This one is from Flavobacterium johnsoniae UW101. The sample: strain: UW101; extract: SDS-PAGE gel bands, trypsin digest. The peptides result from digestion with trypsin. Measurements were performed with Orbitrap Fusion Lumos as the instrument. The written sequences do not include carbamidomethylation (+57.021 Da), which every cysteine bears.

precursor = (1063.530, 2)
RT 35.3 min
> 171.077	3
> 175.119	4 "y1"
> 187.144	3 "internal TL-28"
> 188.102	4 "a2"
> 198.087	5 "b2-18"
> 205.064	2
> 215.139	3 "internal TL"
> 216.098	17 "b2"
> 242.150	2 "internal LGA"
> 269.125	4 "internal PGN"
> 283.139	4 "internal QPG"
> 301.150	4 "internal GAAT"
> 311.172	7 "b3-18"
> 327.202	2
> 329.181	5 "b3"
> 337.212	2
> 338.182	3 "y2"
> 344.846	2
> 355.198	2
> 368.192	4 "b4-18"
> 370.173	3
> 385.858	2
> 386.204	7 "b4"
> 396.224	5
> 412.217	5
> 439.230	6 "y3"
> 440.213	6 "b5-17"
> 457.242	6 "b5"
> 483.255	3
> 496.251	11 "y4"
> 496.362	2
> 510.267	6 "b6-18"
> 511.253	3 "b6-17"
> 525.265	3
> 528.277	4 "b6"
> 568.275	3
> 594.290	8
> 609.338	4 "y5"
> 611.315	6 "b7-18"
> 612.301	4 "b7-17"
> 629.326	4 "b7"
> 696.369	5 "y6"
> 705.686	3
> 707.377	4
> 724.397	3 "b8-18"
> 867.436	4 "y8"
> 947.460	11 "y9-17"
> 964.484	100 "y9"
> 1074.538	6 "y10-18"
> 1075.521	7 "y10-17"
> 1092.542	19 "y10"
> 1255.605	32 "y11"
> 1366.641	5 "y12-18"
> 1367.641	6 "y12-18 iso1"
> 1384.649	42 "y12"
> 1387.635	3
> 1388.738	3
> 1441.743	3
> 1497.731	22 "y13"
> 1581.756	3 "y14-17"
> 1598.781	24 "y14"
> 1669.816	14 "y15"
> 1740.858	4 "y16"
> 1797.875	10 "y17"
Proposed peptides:
1) NTLGAATIEYQPGNSIGTYR | confident, 99%
Backbone bonds with an ion: 17 of 19
Measured neutral mass: 2125.045 Da
Specificity: one end was not made by the enzyme
Order not fixed by the main ion series: N1-T2, G13-N14